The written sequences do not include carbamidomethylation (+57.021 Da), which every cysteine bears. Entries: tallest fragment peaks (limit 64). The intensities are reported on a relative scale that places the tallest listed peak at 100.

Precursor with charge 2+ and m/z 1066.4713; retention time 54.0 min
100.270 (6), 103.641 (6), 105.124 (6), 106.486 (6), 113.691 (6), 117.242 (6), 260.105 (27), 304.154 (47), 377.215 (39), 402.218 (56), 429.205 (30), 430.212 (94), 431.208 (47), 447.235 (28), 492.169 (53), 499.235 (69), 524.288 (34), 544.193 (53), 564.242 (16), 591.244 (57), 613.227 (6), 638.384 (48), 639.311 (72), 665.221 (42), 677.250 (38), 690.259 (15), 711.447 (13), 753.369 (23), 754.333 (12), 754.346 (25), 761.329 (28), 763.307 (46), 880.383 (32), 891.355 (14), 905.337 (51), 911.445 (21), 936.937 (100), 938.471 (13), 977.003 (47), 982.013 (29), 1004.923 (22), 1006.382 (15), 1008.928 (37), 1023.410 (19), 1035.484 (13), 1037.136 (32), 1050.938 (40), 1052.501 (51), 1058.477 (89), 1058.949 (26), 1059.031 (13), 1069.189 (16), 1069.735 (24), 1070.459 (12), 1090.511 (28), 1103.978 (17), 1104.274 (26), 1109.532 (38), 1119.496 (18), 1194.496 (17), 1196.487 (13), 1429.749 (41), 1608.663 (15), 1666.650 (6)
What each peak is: 377.215 = y3 +TTR, 524.288 = y4 +F, 639.311 = y5 +D, 754.333 = y6 +N[Deamidated], 938.471 = y8 +AL, 1052.501 = y9 +N, 1109.532 = y10 +G, 260.105 = b2 +VC, 430.212 = b4 +GL, 1023.410 = b9, 1608.663 = b15, 1035.484 = y9-17, 891.355 = b8-17, 1006.382 = b9-17, 402.218 = a4
Call: VCGLCGNFDGNALN[Deamidated]DFTTR (confidence 99%)
Modified residues: deamidation on N14
Chemical formula: C88H134N26O32S2
Theoretical neutral mass: 2130.9099 Da
Precursor error: +8.5 ppm
Matched intensity: 26%
Cleavages seen: 9 of 18
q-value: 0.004
Precursor neutral mass: 2130.928 Da

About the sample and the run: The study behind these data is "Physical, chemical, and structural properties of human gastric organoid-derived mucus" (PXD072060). Species listed for the study: Homo sapiens and Sus scrofa domesticus. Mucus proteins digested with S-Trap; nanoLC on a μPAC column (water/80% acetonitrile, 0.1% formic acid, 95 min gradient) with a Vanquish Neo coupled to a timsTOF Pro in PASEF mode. For digestion, trypsin was used. Mass spectrometer used: Bruker Daltonics timsTOF series.